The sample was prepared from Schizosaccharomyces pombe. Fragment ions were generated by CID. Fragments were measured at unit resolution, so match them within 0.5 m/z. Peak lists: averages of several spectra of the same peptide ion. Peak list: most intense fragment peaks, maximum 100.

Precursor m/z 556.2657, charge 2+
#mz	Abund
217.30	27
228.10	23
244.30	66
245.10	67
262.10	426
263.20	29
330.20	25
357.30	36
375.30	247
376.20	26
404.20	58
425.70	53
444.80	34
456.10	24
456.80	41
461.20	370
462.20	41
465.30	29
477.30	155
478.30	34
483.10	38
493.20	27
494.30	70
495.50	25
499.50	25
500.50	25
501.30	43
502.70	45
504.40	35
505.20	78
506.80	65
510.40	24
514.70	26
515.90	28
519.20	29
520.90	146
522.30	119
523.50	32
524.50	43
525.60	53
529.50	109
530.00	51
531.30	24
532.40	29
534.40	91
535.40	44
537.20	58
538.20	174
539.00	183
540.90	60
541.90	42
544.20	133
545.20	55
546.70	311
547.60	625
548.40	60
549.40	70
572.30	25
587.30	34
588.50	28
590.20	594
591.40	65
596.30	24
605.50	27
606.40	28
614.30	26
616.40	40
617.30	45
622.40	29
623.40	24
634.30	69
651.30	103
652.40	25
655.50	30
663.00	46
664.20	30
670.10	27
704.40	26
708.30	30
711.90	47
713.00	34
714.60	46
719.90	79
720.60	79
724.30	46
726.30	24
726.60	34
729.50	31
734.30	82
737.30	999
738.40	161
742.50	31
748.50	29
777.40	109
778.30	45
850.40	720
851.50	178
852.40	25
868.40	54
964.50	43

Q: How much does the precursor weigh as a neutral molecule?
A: Neutral mass = 2 × (m/z − 1.00728) = 1110.517 Da.

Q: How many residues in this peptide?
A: 9 residues.

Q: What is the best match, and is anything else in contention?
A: FNLFEGC(+57.02)PK
Estimated probability: 0.99

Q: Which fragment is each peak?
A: y6 at 737.30, y7 at 850.40, parent-H2O(2+) at 547.60, y5 at 590.20, b2 at 262.10, y4 at 461.20, b3 at 375.30, y7 13C at 851.50, y6 13C at 738.40, b4 at 522.30, b5 at 651.30, b4-NH3 at 505.20, b5-NH3 at 634.30, b2-NH3 at 245.10, y3 at 404.20, b7 at 868.40, y8 at 964.50, y4 13C at 462.20, b6 at 708.30, b3 13C at 376.20, b5 13C at 652.40

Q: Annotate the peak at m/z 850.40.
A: Identity of m/z 850.40: y7 - the last 7 residues (LFEGCPK), charge 1+.

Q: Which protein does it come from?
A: Probable T-complex protein 1 subunit eta (cct7, P87153), residues 363 to 371.